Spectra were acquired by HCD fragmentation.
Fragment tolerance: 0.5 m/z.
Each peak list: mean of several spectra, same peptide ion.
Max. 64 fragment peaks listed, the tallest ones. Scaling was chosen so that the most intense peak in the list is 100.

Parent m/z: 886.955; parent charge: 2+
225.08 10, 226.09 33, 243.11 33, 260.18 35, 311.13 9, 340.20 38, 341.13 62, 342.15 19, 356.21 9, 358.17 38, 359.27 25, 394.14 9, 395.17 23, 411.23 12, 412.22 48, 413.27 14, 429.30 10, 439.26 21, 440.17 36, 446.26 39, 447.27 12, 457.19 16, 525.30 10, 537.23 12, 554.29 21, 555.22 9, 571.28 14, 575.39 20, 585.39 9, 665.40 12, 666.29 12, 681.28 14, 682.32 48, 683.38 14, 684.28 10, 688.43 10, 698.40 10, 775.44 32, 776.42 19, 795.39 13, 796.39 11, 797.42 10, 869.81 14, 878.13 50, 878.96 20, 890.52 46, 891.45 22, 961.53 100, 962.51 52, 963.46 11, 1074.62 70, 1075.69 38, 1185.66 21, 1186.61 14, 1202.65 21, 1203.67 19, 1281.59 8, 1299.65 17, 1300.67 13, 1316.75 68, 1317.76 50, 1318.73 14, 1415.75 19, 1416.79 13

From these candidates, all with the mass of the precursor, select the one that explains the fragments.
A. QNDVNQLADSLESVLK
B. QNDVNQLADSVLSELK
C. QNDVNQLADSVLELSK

Candidate A, QNDVNQLADSLESVLK. Matched fragment ions of the b and y series: 16 for A, 13 for B and 12 for C.

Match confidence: high
Fragment assignments: {"961.53": "y9+", "1074.62": "y10+", "1316.75": "y12+", "341.13": "b3-NH3+", "962.51": "y9+ isotope", "878.13": "prec-H2O++", "1317.76": "y12+ isotope", "682.32": "b6-NH3+", "890.52": "y8+", "446.26": "y4+", "340.20": "b3-H2O+", "1075.69": "y10+ isotope", "358.17": "b3+", "440.17": "b4-NH3+", "260.18": "y2+", "243.11": "b2+", "226.09": "b2-NH3+", "775.44": "y7+", "359.27": "y3+", "891.45": "y8+ isotope", "439.26": "b4-H2O+", "554.29": "b5-NH3+", "1202.65": "y11+", "1185.66": "y11-NH3+", "575.39": "y5+", "776.42": "y7+ isotope", "1415.75": "y13+", "1203.67": "y11+ isotope", "1299.65": "y12-NH3+ or a12+", "457.19": "b4+", "683.38": "b6-NH3+ isotope", "681.28": "b6-H2O+", "571.28": "b5+", "1186.61": "y11-NH3+ isotope", "795.39": "b7-NH3+", "1416.79": "y13+ isotope", "447.27": "y4+ isotope", "225.08": "b2-H2O+", "429.30": "y4-NH3+ or a4+", "688.43": "y6+", "555.22": "b5-NH3+ isotope"}